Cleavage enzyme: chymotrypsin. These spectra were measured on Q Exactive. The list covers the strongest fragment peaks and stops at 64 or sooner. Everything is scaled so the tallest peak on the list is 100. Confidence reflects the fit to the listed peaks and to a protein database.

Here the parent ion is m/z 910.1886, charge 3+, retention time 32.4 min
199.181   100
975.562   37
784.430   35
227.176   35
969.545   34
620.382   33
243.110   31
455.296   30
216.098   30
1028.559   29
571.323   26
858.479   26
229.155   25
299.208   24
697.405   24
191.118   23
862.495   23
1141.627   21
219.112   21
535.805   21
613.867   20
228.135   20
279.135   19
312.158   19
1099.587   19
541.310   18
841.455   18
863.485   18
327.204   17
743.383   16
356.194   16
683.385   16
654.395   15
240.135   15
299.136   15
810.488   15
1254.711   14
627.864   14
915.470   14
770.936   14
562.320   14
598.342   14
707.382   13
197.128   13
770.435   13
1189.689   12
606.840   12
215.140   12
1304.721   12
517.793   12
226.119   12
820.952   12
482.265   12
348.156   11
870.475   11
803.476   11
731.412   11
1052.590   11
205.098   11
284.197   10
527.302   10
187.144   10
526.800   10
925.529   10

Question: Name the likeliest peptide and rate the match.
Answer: IIGDRQTGKTAIAVDTIINQKGLGVF (prob. 0.99)

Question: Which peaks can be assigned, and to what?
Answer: 199.18 -> a2 | 975.56 -> y9 | 784.43 -> b7 | 227.18 -> b2 | 969.55 -> b9 | 620.38 -> y6 | 243.11 -> internal NQ | 571.32 -> b11++ | 299.21 -> internal KGL | 862.50 -> y8 | 1141.63 -> b11 | 535.81 -> b10++ | 228.14 -> internal IN | 841.46 -> b8 | 327.20 -> internal GLGV | 356.19 -> internal INQ | 683.39 -> b6 | 1254.71 -> b12 | 627.86 -> b12++ | 770.94 -> b15++ isotope | 562.32 -> b11-H2O++ | 197.13 -> internal TI-H2O | 770.44 -> b15++ | 1189.69 -> y11 | 215.14 -> internal TI | 1304.72 -> y12 | 820.95 -> b16++ | 731.41 -> y7-NH3 | 1052.59 -> b10-H2O | 284.20 -> b3 | 527.30 -> b10-H2O++ isotope | 187.14 -> internal TI-CO | 526.80 -> b10-H2O++ | 925.53 -> b18-NH3++

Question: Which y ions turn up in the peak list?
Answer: y6, y8, y9, y11 and y12.

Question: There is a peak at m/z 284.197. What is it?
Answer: mz=284.197; ion=b3; description=the first 3 residues (IIG), charge 1+

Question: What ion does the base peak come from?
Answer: Peak m/z 199.181 -> a2: the first 2 residues (II), charge 1+, minus CO.